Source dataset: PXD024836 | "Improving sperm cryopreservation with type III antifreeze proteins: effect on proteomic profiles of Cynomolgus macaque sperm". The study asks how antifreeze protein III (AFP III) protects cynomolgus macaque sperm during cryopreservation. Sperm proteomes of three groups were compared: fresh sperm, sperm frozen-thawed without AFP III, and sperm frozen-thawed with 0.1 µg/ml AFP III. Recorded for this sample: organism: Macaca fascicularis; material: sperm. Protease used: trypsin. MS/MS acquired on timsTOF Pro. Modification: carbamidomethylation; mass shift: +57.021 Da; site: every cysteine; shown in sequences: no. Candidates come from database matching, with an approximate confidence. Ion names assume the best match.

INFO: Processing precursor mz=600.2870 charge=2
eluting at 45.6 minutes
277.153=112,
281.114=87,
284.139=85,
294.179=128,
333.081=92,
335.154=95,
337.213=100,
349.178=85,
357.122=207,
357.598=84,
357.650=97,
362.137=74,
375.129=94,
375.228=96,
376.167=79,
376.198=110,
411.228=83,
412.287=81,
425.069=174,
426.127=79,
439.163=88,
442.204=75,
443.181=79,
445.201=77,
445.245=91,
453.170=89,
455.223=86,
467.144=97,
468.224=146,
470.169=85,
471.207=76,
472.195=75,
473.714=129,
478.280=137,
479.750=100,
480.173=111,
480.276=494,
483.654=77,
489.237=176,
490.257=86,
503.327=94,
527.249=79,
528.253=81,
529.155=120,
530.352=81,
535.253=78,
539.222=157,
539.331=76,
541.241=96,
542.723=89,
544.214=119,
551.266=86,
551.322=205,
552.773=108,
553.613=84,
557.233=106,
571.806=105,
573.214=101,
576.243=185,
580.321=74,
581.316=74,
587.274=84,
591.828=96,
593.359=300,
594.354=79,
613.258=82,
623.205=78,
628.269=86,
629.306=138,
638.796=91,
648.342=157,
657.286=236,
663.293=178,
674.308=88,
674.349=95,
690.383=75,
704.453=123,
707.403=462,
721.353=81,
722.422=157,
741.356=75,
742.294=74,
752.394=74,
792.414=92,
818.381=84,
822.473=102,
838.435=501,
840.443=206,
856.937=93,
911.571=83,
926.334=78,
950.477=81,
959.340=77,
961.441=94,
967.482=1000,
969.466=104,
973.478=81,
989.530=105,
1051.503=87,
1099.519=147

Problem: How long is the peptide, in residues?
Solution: Residues: 10.

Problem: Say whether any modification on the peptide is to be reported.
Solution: No, none.

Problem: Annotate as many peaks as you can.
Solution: {"y2": 294.179, "y4": 480.276, "y5": 593.359, "y6": 707.403, "y7": 838.435, "y8": 967.482, "b3": 362.137, "y2-NH3": 277.153, "EMN-H2O internal": 357.122, "EMN internal": 375.129}

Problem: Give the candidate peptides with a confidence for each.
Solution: TMEMNISVFK
Confidence in the match: 0.99
Other possibilities: nothing close